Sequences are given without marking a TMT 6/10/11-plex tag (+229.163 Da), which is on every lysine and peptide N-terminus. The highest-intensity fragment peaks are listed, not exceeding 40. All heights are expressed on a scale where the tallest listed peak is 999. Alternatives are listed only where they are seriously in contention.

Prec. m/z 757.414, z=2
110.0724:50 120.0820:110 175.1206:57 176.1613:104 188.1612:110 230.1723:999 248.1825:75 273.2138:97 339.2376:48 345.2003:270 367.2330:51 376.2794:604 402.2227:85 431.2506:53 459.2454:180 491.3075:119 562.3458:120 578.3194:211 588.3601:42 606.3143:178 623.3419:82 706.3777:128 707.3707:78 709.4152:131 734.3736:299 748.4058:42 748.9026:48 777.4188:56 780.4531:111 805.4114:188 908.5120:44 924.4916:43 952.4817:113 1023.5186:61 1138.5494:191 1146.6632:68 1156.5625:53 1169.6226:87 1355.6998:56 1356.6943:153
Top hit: DGGFQAFADK
Match probability: 0.99
Theoretical neutral mass: 1512.7978 Da
Share of listed intensity explained: 80%
Bonds covered: 9 of 9
Order taken from the database: none
What each peak is:
- y1, 376.2794
- y2, 491.3075
- y3, 562.3458
- y4, 709.4152
- y5, 780.4531
- y6, 908.5120
- y9, 1169.6226
- b1, 345.2003
- b2, 402.2227
- b3, 459.2454
- b4, 606.3143
- b5, 734.3736
- b6, 805.4114
- b7, 952.4817
- b8, 1023.5186
- b9, 1138.5494
- a3, 431.2506
- a4, 578.3194
- a5, 706.3777
- a6, 777.4188
- a7, 924.4916
- precursor-H2O++, 748.4058
- precursor-NH3++, 748.9026
- immonium F, 120.0820
- tag ion, 230.1723

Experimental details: The proteins underwent trypsin digestion. Precursor fragmentation: HCD.